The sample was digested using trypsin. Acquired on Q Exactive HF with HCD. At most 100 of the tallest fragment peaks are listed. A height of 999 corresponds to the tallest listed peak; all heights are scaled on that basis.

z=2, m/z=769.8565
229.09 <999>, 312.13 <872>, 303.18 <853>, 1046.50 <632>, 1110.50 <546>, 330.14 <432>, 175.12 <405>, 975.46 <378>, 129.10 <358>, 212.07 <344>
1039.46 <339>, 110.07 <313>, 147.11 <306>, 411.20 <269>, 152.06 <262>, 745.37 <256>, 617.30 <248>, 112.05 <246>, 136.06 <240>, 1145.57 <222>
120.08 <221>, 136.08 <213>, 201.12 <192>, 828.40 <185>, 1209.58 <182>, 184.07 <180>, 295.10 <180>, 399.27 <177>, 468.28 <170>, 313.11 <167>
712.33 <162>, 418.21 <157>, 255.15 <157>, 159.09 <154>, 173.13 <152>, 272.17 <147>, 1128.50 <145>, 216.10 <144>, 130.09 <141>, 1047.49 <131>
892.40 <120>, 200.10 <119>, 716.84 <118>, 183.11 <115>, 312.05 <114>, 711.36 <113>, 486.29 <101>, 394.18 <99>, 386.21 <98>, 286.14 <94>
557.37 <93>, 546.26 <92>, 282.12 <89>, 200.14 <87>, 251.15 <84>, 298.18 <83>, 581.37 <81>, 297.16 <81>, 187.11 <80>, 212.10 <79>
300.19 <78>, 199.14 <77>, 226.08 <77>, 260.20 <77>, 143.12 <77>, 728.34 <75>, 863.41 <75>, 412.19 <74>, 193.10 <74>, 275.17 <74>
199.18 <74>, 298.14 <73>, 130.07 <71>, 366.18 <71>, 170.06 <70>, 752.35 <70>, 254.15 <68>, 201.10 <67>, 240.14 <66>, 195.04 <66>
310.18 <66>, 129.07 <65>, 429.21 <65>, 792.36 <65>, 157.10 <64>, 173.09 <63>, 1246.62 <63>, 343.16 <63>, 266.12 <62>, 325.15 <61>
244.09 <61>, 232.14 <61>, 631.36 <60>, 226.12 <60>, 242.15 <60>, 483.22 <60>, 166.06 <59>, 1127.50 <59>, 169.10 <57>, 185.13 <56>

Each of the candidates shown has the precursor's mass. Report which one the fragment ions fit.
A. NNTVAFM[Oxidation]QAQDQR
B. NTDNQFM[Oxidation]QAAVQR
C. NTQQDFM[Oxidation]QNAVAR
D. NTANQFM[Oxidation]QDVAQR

Option A. Match counts for b and y ions: 13 for A, 3 for B, 2 for C and 4 for D.

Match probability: 0.99
What each peak is: y1 at 175.12 | y2 at 303.18 | y3 at 418.21 | y4 at 546.26 | y5 at 617.30 | y6 at 745.37 | y7 at 892.40 | y8 at 1039.46 | y9 at 1110.50 | y10 at 1209.58 | b2 at 229.09 | b3 at 330.14 | b4 at 429.21 | y6-17 at 728.34 | y7-64 at 828.40 | y8-64 at 975.46 | y9-64 at 1046.50 | y10-64 at 1145.57 | y11-64 at 1246.62 | b2-17 at 212.07 | b3-18 at 312.13 | b3-17 at 313.11 | b4-18 at 411.20 | b5-17 at 483.22 | internal TV-28 at 173.13 | internal TV-18 at 183.11 | internal QA at 200.10 | internal TV at 201.12 | internal NT at 216.10 | internal QD at 244.09 | imm(F) at 120.08